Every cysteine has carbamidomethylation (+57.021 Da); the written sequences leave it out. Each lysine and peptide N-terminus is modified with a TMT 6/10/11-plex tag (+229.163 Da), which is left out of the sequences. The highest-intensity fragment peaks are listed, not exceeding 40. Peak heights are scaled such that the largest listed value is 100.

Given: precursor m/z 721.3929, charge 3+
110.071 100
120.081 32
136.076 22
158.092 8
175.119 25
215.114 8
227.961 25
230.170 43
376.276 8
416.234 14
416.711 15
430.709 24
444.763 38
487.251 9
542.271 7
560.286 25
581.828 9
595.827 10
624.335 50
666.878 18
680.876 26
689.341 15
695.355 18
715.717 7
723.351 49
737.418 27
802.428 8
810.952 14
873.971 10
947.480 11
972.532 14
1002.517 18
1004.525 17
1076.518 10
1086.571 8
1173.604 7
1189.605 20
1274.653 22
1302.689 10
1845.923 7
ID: ADKDTSNGLLFFYGR
Confidence: 99%
Elemental formula: C93[13C]8H154N22[15N]2O28
Calculated monoisotopic mass: 2161.1573 Da
Mass error: -0.2 ppm
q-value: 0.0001
Order not shown by the fragments: A1-D2, K3-D4, F12-G14
Ions assigned: 175.119 -> y(1); 542.271 -> y(4); 689.341 -> y(5); 802.428 -> y(6); 972.532 -> y(8); 1086.571 -> y(9); 1173.604 -> y(10); 1274.653 -> y(11); 873.971 -> y(13)++; 416.234 -> b(2); 444.763 -> b(4)++; 595.827 -> b(7)++; 624.335 -> b(8)++; 680.876 -> b(9)++; 737.418 -> b(10)++; 810.952 -> b(11)++; 158.092 -> y(1)-NH3; 215.114 -> y(2)-NH3; 715.717 -> p-NH3+++; 120.081 -> immonium F; 136.076 -> immonium Y; 230.170 -> tag ion

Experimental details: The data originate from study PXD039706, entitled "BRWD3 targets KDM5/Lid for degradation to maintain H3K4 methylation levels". The biological source of the sample is Drosophila melanogaster. Recorded for this sample: material: embryos; time: 18-24 h after egg laying; extract: anti-HA immunoprecipitation; mixed conditions: BRWD3-HA IP and Oregon-R control IP, 3 replicates each. The peptides result from digestion with trypsin. MS2 spectra: HCD, acquired on Orbitrap Fusion.